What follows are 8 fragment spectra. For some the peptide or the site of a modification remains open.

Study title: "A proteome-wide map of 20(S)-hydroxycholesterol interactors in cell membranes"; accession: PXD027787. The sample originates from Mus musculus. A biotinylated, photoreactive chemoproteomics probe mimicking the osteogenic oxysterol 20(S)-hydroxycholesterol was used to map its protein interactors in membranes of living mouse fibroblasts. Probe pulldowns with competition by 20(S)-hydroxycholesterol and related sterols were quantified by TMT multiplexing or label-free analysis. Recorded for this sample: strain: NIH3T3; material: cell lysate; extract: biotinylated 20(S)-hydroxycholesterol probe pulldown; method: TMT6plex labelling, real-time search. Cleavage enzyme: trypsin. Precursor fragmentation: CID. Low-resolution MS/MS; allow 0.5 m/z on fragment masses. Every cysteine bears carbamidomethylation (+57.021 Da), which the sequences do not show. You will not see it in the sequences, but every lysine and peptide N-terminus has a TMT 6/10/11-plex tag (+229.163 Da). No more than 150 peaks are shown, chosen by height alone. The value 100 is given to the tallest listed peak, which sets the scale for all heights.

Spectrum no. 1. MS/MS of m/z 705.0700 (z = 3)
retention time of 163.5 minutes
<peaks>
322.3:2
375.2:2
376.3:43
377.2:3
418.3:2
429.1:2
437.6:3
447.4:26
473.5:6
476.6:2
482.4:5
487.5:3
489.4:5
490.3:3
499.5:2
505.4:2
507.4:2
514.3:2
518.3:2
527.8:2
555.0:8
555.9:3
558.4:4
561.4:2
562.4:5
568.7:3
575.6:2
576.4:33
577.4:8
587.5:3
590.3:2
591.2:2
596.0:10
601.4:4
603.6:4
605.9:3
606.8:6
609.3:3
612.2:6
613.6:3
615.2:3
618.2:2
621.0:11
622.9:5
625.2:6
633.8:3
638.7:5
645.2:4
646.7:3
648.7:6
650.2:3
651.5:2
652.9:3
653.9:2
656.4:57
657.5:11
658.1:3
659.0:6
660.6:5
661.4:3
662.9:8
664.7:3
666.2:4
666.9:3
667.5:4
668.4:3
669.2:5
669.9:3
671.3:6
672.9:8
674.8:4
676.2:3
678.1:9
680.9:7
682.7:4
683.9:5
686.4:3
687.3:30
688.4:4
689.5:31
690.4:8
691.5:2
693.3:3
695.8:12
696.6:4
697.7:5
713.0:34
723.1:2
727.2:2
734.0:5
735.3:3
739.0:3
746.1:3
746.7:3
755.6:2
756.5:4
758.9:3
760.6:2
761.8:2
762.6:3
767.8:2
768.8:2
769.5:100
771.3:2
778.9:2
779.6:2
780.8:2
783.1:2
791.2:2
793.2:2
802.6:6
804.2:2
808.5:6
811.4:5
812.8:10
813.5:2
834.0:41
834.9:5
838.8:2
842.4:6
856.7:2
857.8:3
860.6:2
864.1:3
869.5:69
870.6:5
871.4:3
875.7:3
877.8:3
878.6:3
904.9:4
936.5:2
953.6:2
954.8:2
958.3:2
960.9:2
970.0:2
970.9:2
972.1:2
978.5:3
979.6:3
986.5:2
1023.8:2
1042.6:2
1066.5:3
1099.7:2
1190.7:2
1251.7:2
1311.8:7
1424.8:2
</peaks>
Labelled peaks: y1 +K 376.3; y2 +A 447.4; y3 +E 576.4; y4 +I 689.5; y5 +L 802.6; b6 878.6; b9^2 +TFN 621.0; b10 +A 1311.8; b10^2 656.4; b11 +L 1424.8; b11^2 713.0; b12^2 +I 769.5; b13^2 +E 834.0; b14^2 +A 869.5; y1+i 377.2; y3+i 577.4; y4+i 690.4
Leading candidate: LSADVYTFNALIEAK (prob. 0.99)
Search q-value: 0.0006 | Precursor neutral mass: 2112.188 Da

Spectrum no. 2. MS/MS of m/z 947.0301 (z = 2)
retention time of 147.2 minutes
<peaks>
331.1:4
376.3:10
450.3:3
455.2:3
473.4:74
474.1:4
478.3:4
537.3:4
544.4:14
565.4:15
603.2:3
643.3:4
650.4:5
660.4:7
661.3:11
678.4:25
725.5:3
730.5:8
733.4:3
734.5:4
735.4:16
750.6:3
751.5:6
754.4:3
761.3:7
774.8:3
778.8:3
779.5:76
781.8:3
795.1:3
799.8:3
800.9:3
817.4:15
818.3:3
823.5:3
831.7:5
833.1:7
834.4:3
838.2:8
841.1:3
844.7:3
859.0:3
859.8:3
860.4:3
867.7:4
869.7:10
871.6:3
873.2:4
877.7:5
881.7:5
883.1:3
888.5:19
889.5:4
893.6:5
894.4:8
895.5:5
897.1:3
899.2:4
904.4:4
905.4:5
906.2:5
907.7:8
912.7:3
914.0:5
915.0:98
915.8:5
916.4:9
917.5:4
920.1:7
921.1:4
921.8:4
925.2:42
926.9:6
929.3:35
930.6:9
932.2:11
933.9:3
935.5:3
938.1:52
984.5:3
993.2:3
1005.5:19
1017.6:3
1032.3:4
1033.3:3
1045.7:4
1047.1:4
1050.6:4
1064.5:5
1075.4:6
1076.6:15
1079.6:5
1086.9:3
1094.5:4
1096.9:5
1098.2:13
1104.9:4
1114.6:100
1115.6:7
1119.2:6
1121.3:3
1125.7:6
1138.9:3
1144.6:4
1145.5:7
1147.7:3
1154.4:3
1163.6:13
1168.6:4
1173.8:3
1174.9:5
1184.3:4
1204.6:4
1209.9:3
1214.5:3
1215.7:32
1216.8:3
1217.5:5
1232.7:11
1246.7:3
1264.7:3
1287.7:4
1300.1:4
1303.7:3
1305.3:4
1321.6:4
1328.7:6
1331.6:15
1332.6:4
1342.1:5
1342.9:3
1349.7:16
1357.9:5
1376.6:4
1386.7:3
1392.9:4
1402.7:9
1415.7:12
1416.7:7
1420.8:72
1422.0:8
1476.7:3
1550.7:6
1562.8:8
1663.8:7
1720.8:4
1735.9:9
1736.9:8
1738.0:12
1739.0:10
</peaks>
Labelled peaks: y1 +K 376.3; y2 +P 473.4; y3 +A 544.4; y4 +W 730.5; y5 +S 817.4; y6 +A 888.5; y7 +E 1017.6; y8 +P 1114.6; y9 +T 1215.7; y10 +L 1328.7; y11 +S 1415.7; y12 +F 1562.8; b2 +TF 478.3; b3 +S 565.4; b4 +L 678.4; b5 +T 779.5; b7 +PE 1005.5; b8 +A 1076.6; b9 +S 1163.6; b10 +W 1349.7; b11 +A 1420.8; b4-H2O 660.4; b10-H2O 1331.6; b11-H2O 1402.7; a2 450.3; a3 537.3; a4 650.4; a5 751.5; parent-H2O^2 938.1; y5+i 818.3; y6+i 889.5; y8+i 1115.6; y9+i 1216.8; b10-H2O+i 1332.6; y11+i 1416.7; b11+i 1422.0
Leading candidate: TFSLTPEASWAPK (prob. 0.99)
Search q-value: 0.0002 | Precursor neutral mass: 1892.046 Da

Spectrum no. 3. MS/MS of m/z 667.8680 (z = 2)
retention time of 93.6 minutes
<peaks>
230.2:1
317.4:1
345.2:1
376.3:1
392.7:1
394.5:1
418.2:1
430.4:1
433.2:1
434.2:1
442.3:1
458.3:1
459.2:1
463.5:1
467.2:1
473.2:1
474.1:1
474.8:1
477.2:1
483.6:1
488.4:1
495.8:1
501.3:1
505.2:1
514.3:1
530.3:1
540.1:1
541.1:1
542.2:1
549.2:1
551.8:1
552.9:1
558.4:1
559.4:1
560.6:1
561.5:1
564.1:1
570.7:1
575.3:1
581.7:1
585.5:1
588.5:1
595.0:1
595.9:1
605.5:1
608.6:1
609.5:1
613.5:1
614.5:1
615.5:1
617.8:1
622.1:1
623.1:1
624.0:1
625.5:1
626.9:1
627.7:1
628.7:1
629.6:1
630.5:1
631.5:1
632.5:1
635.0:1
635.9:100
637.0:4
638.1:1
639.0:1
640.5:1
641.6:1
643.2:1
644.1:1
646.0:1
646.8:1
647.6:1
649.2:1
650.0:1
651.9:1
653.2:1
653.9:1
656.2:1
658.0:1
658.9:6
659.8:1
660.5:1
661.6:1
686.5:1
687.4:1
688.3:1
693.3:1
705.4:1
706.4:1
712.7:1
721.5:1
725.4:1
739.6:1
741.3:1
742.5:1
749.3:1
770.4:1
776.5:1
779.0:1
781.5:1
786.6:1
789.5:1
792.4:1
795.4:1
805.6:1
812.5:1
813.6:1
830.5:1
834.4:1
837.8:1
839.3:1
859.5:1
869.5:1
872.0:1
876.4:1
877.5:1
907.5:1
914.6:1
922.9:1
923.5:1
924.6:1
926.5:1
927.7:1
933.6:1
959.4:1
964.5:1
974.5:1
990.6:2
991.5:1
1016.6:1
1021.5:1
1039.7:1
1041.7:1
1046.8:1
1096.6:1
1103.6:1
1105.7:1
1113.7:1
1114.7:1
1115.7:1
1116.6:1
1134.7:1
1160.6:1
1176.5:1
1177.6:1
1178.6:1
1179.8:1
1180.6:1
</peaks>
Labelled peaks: parent-H2O^2 658.9
Leading candidate: DITM[Oxidation]VAGGLGR (prob. 0.60) / something else (prob. 0.40)
Precursor neutral mass: 1333.721 Da

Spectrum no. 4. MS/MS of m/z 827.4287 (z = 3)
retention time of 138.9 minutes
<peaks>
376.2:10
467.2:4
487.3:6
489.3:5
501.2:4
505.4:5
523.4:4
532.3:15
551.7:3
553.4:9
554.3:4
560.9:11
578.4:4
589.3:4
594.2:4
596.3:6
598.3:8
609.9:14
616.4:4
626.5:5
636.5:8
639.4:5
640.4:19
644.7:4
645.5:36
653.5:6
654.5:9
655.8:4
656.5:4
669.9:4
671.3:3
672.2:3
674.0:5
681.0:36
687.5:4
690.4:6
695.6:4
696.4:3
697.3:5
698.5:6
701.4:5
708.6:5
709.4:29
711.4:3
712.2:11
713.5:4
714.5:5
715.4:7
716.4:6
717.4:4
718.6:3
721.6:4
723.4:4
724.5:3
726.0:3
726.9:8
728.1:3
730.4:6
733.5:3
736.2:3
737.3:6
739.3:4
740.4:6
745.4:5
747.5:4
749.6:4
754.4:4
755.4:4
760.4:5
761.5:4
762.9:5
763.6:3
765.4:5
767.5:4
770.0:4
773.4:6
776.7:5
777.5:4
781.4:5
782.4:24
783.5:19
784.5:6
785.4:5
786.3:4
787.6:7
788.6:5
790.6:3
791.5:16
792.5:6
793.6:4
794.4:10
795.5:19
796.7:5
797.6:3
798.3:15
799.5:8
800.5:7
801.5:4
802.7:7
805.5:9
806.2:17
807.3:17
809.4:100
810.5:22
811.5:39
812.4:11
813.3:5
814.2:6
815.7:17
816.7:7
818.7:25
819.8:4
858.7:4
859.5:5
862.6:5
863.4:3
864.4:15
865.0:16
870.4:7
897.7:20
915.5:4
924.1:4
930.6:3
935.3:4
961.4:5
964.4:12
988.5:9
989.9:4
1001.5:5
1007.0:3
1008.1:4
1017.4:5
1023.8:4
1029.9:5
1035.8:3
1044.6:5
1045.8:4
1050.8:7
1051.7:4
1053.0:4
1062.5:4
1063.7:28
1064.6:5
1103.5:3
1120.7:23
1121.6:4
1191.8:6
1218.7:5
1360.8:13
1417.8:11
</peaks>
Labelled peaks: y1 +K 376.2; y2 +E 505.4; y4 +NA 690.4; y7 +PFE 1063.7; y7^2 532.3; y8 +G 1120.7; y8^2 560.9; b5 730.4; b8^2 +M[Oxidation]VE 553.4; b9 +L 1218.7; b9^2 609.9; b10^2 +A 645.5; b11 +A 1360.8; b11^2 681.0; b12 +G 1417.8; b12^2 709.4; b17^2 988.5; b10-H2O^2 636.5; y7+i 1064.6; y8+i 1121.6
Leading candidate: NGESIM[Oxidation]VELAAGPFENAEK (prob. 0.90)
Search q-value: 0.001 | Precursor neutral mass: 2479.264 Da

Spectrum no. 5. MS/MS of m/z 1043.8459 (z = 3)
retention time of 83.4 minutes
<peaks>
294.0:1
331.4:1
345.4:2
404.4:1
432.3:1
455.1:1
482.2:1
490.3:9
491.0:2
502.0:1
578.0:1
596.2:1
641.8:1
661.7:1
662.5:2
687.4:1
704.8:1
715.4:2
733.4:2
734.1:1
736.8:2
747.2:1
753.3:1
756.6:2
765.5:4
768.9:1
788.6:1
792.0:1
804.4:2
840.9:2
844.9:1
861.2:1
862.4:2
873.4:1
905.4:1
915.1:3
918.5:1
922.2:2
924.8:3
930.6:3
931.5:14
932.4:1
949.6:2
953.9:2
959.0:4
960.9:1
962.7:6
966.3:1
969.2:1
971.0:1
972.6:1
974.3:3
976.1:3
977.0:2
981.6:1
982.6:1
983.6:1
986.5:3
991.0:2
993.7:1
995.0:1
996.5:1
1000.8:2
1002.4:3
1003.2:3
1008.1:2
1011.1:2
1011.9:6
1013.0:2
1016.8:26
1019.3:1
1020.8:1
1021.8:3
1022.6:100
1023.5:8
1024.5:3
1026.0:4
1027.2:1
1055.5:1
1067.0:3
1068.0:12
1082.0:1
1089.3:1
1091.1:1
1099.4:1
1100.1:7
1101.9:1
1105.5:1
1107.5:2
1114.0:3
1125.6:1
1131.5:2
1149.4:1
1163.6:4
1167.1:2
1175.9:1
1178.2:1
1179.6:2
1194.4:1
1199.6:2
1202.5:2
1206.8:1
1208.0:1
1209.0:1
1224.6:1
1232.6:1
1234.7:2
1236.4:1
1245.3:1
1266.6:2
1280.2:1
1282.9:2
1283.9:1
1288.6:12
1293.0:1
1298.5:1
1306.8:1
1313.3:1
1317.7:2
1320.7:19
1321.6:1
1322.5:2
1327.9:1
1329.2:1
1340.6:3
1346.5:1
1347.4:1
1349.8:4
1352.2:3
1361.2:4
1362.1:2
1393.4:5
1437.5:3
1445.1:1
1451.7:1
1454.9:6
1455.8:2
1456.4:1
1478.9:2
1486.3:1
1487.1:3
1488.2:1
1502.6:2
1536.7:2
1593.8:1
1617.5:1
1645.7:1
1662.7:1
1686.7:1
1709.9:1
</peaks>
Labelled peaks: y2 +NK 490.3; y4 +GD 662.5; y6 +AA 804.4; y14^2 962.7; y15^2 +G 991.0; y17^2 +AF 1100.1; y22^2 1349.8; y23^2 +S 1393.4; b7 931.5; b8 +A 1002.4; b15^2 976.1; b17^2 +EM[Oxidation] 1114.0; b18^2 +V 1163.6; b9-H2O 1131.5; b11 or b22^2 1320.7; b7+i 932.4
Leading candidate: DSPGETDAFGNSEGKEM[Oxidation]VAAGDNK (prob. 0.99)
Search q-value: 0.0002 | Precursor neutral mass: 3128.516 Da

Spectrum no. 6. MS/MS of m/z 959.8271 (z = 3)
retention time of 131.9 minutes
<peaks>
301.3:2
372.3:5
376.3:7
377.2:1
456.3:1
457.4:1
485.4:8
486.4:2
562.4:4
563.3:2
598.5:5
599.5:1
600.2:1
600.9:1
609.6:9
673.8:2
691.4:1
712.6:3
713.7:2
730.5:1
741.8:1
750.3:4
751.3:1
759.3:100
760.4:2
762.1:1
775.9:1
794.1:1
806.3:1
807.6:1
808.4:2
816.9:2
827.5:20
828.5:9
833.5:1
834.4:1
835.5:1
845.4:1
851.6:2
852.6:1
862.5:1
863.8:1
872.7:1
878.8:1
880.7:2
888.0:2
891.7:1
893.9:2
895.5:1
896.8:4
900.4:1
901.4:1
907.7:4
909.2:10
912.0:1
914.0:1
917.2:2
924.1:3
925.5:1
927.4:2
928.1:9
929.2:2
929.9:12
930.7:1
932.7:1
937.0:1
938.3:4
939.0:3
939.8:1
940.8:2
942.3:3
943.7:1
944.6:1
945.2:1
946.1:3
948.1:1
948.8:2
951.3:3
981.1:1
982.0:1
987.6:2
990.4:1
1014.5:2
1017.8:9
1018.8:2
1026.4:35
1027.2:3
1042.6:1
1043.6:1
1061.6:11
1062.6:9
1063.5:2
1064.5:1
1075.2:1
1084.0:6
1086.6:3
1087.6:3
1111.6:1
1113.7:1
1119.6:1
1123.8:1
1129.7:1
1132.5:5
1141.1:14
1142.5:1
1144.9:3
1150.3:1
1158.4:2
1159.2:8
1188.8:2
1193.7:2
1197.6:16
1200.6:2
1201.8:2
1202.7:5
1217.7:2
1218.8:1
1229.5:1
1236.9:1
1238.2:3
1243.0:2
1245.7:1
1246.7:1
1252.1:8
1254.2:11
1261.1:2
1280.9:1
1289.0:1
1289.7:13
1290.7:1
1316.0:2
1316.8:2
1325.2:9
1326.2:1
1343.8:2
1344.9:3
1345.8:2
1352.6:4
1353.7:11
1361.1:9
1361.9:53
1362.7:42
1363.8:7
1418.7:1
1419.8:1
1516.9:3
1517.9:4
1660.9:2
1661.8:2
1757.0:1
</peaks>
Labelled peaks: y1 +K 376.3; y3 +SV 562.4; y5 +CE 851.6; y7 +PI 1061.6; y8^2 +R 609.6; y11 +GLE 1516.9; y11^2 759.3; y14^2 +VCD 946.1; y15^2 +C 1026.4; y18^2 +LND 1197.6; b2 +AA 372.3; b3 +L 485.4; b4 +L 598.5; b5 +N 712.6; b6 +D 827.5; b7 +C 987.6; b8 +V 1086.6; b10 +CD 1361.9; b13 +GLE 1660.9; b14^2 +R 909.2; y1+i 377.2; b3+i 486.4; y3+i 563.3; b4+i 599.5; b6+i 828.5; y5+i 852.6; y7+i 1062.6; b10+i 1362.7; y11+i 1517.9; b13+i 1661.8
Leading candidate: AALLNDCVCDGLERPICESVK (prob. 0.99)
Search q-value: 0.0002 | Precursor neutral mass: 2876.459 Da

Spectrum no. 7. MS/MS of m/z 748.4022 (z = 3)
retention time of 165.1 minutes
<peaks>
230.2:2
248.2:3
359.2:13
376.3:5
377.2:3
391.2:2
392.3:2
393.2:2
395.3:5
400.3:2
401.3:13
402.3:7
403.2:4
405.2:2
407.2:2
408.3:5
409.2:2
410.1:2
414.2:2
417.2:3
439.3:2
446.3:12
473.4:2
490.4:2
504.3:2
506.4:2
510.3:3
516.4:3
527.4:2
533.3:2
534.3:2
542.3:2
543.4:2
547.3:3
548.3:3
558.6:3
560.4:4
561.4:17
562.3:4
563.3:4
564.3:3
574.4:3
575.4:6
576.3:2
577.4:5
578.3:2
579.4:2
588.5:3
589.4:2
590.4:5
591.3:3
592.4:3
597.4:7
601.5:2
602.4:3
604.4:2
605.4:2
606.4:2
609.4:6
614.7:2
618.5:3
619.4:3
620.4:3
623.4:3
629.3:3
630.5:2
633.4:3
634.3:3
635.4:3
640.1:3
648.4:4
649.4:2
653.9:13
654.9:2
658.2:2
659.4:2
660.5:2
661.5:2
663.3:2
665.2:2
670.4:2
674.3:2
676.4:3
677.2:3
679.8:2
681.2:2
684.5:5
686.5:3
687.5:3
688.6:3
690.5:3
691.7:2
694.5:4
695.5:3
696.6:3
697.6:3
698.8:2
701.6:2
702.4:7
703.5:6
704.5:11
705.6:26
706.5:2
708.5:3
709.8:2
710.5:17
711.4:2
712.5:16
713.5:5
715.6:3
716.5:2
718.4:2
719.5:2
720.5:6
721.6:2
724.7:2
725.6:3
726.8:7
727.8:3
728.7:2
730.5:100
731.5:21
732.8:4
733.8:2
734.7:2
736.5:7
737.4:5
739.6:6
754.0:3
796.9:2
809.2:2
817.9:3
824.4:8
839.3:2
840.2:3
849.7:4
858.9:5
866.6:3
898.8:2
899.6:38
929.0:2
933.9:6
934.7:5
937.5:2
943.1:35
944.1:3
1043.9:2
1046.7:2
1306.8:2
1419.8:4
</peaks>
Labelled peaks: y3 +PSR 359.2; y4 +S 446.3; y5 +Y 609.4; y7 +SQ 824.4; y8 +L 937.5; b3 +YLA 577.4; b4 +L 690.5; b7 +QDL 1046.7; b9 +M[Oxidation]L 1306.8; b9^2 653.9; b10 +L 1419.8; b10^2 710.5; b13^2 +SQY 899.6; b14^2 +S 943.1; y12-H2O^2 704.5; b3+i 578.3
Leading candidate: YLALQDLM[Oxidation]LLSQYSPSR (prob. 0.90)
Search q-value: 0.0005 | Precursor neutral mass: 2242.185 Da

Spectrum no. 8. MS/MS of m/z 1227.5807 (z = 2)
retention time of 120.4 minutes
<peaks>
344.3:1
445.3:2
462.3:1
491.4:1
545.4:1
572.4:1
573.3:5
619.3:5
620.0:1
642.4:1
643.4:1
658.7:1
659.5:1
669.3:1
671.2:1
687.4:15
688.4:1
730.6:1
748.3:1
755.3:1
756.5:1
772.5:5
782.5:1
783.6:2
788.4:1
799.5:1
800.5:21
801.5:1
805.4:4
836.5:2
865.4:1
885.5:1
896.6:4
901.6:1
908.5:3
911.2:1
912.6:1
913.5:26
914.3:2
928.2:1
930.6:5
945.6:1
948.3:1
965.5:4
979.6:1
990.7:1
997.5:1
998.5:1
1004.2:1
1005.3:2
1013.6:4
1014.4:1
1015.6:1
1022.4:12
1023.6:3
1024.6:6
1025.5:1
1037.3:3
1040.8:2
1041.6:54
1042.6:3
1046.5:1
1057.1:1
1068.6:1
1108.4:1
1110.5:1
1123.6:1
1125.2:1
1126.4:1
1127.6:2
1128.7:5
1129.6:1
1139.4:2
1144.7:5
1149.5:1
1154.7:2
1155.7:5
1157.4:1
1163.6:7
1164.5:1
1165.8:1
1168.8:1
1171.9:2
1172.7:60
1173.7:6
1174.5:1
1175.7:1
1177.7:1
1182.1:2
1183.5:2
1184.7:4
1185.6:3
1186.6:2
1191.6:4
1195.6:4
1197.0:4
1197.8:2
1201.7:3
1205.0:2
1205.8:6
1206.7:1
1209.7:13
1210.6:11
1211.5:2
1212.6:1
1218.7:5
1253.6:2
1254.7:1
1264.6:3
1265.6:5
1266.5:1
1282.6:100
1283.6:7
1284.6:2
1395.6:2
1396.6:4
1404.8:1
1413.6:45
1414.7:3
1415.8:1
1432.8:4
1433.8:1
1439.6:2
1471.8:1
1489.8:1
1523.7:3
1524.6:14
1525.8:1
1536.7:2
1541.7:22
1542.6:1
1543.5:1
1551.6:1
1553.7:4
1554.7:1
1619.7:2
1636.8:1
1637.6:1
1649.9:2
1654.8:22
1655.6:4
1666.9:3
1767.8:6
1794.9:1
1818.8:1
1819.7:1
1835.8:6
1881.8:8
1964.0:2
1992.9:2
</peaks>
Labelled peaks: y5 619.3; y7 +GE 805.4; y8 +C 965.5; y9 +G 1022.4; y11 +PY 1282.6; y12 +M 1413.6; y13 +Q 1541.7; y14 +L 1654.8; y15 +L 1767.8; y16 +N 1881.8; b2 +NT 445.3; b3 +Q 573.3; b4 +N 687.4; b5 +L 800.5; b6 +L 913.5; b7 +Q 1041.6; b8 +M 1172.7; b10 +PY 1432.8; b14 1835.8; y11-H2O 1264.6; y11-NH3 1265.6; y12-NH3 1396.6; y13-H2O 1523.7; y13-NH3 1524.6; y17-NH3 1992.9; b6-NH3 896.6; b7-NH3 1024.6; b8-NH3 1155.7; a5 772.5; a7 1013.6; a8 1144.7; parent-H2O^2 1218.7; b4+i 688.4; b5+i 801.5; b7-NH3+i 1025.5; b7+i 1042.6; b8+i 1173.7; y11-NH3+i 1266.5; y11+i 1283.6; b10+i 1433.8; y13-NH3+i 1525.8; y13+i 1542.6; y14+i 1655.6
Leading candidate: NTQNLLQMPYGCGEQNMAR (prob. 0.99)
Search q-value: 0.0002 | Precursor neutral mass: 2453.147 Da